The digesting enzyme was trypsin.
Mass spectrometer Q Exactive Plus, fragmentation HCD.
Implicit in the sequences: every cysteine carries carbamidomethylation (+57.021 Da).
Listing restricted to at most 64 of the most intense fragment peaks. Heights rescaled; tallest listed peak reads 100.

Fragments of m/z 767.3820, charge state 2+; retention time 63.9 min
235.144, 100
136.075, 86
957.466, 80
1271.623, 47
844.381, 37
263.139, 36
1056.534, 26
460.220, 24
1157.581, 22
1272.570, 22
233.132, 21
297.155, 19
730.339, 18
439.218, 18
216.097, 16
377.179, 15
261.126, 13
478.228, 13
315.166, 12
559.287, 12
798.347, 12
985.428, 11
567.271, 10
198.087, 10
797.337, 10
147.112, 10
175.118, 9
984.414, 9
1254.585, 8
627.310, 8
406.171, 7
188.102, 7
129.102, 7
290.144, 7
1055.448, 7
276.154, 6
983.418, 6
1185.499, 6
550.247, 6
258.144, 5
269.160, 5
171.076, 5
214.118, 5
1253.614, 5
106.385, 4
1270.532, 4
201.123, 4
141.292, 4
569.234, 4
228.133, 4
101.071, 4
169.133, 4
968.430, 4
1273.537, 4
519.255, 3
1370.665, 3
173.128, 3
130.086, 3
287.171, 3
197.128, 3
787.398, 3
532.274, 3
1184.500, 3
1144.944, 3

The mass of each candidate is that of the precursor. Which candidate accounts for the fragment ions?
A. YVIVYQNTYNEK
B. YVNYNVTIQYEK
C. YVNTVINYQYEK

C.

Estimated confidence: 0.99
Ions assigned:
- immonium Q, 101.071
- y1-H2O, 129.102
- y1-NH3, 130.086
- immonium Y, 136.075
- y1, 147.112
- int TV-CO, 173.128
- int NT-CO, 188.102
- int NT-H2O, 198.087
- int TV, 201.123
- int VN, 214.118
- int NT, 216.097
- int IN, 228.133
- a2, 235.144
- y2-H2O, 258.144
- b2, 263.139
- y2, 276.154
- int VNT-H2O, 297.155
- int VNT, 315.166
- b3, 377.179
- int NYQ, 406.171
- y3, 439.218
- b4-H2O, 460.220
- b4, 478.228
- int INYQ, 519.255
- y4-NH3, 550.247
- b5-H2O, 559.287
- y4, 567.271
- int NYQY, 569.234
- y10-H2O++, 627.310
- y5, 730.339
- b7-NH3, 787.398
- y6, 844.381
- y7, 957.466
- y8, 1056.534
- y9, 1157.581
- y10-H2O, 1253.614
- y10-NH3, 1254.585
- y10, 1271.623
Probable co-eluting peptide: M[+15.9949]LSEAWGYTADDR (2+), giving y1 175.118, b2 261.126, y2 290.144, y7 797.337, y8 983.418, b9 1055.448, y11 1270.532